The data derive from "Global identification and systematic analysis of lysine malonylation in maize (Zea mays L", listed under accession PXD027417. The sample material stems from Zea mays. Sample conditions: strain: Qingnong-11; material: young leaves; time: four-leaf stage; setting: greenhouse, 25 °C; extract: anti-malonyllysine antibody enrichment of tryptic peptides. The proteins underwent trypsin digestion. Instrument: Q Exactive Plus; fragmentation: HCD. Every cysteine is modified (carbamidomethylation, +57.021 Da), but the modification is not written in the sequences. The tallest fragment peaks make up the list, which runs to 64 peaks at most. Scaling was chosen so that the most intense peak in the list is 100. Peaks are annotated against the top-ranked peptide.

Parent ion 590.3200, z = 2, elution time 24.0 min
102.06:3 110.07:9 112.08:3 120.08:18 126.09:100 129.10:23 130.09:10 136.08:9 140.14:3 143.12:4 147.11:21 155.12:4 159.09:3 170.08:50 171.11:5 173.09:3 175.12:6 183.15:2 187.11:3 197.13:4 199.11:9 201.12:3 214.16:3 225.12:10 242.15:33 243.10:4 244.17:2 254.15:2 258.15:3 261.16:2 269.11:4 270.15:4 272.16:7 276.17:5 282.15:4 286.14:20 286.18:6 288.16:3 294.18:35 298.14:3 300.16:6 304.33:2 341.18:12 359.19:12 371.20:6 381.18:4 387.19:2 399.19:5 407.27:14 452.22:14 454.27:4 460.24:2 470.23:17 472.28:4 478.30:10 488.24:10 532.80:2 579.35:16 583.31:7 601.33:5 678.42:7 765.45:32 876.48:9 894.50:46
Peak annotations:
y1 +K	147.11
y2 +F	294.18
y3 +I	407.27
y4 +A	478.30
y5 +T	579.35
y6 +V	678.42
y7 +S	765.45
y8 +E	894.50
b2 +AK[+86.0004]	286.14
b7++	387.19
y1-H2O	129.10
y1-NH3	130.09
y2-H2O	276.17
y8-H2O	876.48
b2-NH3	269.11
a2	258.15
VTA-H2O internal	254.15
SVT-H2O internal	270.15
VTA internal	272.16
TAI internal	286.18
SVT internal	288.16
SVTA internal	359.19
immonium E	102.06
immonium F	120.08
Sequences that fit:
- AK[+86.0004]ESVTAIFK (confidence 99%)
Modified residues: malonylation on K2
Calculated monoisotopic mass: 1178.6183 Da
Precursor error: +6.1 ppm
Matched intensity: 45%
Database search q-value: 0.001
Precursor neutral mass: 1178.625 Da
Order taken from the database: A1-K2